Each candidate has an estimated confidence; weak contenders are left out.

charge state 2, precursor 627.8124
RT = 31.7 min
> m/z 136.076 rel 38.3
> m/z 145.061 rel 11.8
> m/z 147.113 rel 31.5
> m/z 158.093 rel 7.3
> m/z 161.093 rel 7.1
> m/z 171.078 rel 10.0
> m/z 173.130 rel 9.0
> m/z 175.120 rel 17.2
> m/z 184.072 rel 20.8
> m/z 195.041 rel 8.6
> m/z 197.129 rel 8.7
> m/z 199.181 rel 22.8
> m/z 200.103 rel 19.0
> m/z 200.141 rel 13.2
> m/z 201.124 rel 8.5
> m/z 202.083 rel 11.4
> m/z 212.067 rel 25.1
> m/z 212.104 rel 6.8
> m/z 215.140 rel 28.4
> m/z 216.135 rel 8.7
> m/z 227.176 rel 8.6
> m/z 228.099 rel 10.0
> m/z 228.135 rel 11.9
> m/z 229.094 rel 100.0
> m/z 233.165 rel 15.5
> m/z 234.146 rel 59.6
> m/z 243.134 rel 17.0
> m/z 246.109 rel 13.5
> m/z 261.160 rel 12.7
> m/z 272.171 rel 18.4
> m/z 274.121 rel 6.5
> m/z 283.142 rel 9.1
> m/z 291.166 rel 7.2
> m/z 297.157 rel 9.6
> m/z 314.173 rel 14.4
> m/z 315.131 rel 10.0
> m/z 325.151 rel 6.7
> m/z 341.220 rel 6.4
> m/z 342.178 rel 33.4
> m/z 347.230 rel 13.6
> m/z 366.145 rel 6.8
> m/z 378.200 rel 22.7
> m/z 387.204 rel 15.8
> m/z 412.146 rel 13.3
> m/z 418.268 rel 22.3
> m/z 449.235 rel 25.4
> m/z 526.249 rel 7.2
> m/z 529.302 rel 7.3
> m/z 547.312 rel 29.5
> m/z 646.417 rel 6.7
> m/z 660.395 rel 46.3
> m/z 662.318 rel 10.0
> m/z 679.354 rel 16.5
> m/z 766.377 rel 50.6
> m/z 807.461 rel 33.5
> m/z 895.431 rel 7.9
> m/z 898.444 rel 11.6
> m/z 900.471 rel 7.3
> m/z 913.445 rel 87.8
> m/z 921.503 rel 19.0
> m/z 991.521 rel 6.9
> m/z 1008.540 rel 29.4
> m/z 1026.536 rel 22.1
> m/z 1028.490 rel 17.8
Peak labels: 147.113 [y1], 234.146 [y2], 291.166 [y3], 378.200 [y4], 449.235 [y5], 679.354 [y7], 766.377 [y8], 913.445 [y9], 1026.536 [y10], 229.094 [b2], 342.178 [b3], 216.135 [y2-H2O], 662.318 [y7-NH3], 895.431 [y9-H2O], 212.067 [b2-NH3], 325.151 [b3-NH3], 145.061 [internal-SG], 200.141 [internal-NI-CO], 228.135 [internal-NI], 233.165 [internal-IF-CO], 261.160 [internal-IF]
Suggested sequence: NNIFSMVASGSK
Reliability: 0.99
Modifications: none | Molecular formula: C53H87N15O18S | Explained intensity: 47% | Bond coverage: 9 of 11 | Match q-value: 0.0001 | Observed mass: 1253.610 Da | Order taken from the database: M6-V7

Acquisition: The sample: organism: Plasmodium falciparum; strain: NF54; extract: streptavidin pull-down of biotinylated proteins; method: nanoLC-MS/MS Orbitrap Exploris 480 DDA positive mode. Enzymatic digestion was performed using trypsin. Fragment ions were generated by HCD.